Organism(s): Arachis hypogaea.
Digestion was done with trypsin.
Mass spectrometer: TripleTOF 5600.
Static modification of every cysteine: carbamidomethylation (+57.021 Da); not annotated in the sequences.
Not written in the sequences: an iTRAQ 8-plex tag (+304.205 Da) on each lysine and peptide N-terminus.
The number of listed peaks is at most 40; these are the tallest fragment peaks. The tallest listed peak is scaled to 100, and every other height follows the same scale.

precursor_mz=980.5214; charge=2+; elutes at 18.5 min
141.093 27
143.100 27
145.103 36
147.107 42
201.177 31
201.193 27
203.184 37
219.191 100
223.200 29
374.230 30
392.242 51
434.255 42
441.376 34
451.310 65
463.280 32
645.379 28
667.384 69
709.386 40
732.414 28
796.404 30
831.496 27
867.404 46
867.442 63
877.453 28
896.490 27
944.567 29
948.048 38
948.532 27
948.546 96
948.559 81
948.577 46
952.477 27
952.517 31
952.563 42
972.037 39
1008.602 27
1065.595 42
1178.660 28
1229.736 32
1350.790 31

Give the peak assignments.
392.242 [b1]; 451.310 [y1]; 463.280 [b2]; 645.379 [b4-CH4SO]; 667.384 [y3]; 709.386 [b4]; 732.414 [b5-CH4SO]; 796.404 [b5]; 877.453 [b6-H2O]; 944.567 [b7-CH4SO]; 948.546 [precursor-CH4SO^2+]; 952.517 [y6]; 972.037 [precursor-NH3^2+]; 1065.595 [b8]; 1178.660 [b9]; 1350.790 [y10]

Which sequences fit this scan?
SAM(+15.99)VSVIGLDSEK
Probability: 99%

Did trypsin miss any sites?
No.

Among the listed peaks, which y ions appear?
y1, y3, y6 and y10.

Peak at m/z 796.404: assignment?
m/z: 796.404 | Ion: b5 | Description: the first 5 residues (SAMVS), charge 1+